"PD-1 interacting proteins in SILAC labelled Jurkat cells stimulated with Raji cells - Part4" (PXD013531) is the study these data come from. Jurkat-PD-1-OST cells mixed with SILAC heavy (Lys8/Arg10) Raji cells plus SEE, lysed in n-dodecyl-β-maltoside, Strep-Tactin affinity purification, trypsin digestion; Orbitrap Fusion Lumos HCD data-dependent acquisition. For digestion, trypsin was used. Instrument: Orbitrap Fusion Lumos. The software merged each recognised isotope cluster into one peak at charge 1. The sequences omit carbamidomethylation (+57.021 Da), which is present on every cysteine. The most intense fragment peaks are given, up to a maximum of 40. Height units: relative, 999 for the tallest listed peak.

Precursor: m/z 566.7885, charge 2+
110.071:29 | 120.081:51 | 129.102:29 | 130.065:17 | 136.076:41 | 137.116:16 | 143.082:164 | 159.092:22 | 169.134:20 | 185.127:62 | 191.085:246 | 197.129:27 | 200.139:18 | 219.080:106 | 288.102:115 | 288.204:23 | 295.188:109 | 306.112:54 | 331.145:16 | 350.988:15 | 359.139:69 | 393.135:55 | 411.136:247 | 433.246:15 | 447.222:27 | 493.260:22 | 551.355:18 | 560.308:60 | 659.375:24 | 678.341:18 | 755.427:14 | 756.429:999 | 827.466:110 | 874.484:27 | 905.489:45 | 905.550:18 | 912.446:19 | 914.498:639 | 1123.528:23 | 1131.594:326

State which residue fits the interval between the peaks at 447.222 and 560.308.
The spacing of 113.086 matches leucine or isoleucine (L/I), whose residue mass is 113.084.

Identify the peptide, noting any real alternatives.
1. SMSAPVIFDR(+10) - very high

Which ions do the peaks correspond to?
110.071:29 none | 120.081:51 immonium F | 129.102:29 none | 130.065:17 none | 136.076:41 none | 137.116:16 none | 143.082:164 none | 159.092:22 none | 169.134:20 internal PV-CO | 185.127:62 y1+ | 191.085:246 a2+ | 197.129:27 internal PV | 200.139:18 none | 219.080:106 b2+ | 288.102:115 b3-H2O+ | 288.204:23 none | 295.188:109 none | 306.112:54 b3+ | 331.145:16 none | 350.988:15 none | 359.139:69 b4-H2O+ | 393.135:55 none | 411.136:247 none | 433.246:15 none | 447.222:27 y3+ | 493.260:22 none | 551.355:18 none | 560.308:60 y4+ | 659.375:24 y5+ | 678.341:18 none | 755.427:14 none | 756.429:999 y6+ | 827.466:110 y7+ | 874.484:27 none | 905.489:45 none | 905.550:18 none | 912.446:19 none | 914.498:639 y8+ | 1123.528:23 none | 1131.594:326 none